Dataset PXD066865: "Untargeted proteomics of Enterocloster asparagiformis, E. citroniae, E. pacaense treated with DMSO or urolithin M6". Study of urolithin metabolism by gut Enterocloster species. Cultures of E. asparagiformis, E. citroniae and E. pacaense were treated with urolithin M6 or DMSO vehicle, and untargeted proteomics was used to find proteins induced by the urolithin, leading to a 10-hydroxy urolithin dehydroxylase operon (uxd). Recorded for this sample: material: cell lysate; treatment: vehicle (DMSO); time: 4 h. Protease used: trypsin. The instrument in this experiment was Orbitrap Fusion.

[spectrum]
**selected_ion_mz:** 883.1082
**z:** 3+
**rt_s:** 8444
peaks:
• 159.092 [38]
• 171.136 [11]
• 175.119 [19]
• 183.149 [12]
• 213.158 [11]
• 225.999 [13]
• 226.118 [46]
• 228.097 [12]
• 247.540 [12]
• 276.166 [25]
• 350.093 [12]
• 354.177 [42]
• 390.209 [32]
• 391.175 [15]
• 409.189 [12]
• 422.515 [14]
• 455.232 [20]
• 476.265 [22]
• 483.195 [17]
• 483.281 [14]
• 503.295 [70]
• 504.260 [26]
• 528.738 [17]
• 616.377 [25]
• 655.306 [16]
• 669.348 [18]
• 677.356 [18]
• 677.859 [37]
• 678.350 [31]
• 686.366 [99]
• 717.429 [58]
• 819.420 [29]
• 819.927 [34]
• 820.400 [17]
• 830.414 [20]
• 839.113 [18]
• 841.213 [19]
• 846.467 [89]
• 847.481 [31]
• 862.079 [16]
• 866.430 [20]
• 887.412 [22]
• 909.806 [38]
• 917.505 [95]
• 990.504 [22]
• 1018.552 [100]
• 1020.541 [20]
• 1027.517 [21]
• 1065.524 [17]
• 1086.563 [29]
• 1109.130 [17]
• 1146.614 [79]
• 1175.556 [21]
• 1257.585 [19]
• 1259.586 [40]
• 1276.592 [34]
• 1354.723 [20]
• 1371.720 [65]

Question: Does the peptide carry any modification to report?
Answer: Modifications to report: none.

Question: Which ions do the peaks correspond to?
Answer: {"175.119": "y1 +R", "276.166": "y2 +T", "390.209": "y3 +N", "503.295": "y4 +L", "616.377": "y5 +I", "717.429": "y6 +T", "846.467": "y7 +E", "917.505": "y8 +A", "1018.552": "y9 +T", "1146.614": "y10 +Q", "1371.720": "y12 +PQ", "686.366": "y12²⁺", "504.260": "b4", "1175.556": "b10", "1276.592": "b11 +T", "677.356": "y12-H2O²⁺", "476.265": "a4", "226.118": "int(PQ)", "354.177": "int(PQQ)", "391.175": "int(GFW)", "655.306": "int(PQQTAE)", "159.092": "W immonium"}

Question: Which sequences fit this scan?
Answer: IGFWLDNSNQTPQQTAETILNTR
ID confidence: 99%
Could also be: nothing close

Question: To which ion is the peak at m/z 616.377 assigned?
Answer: It is y5 at m/z 616.377: the last 5 residues (ILNTR), charge 1+.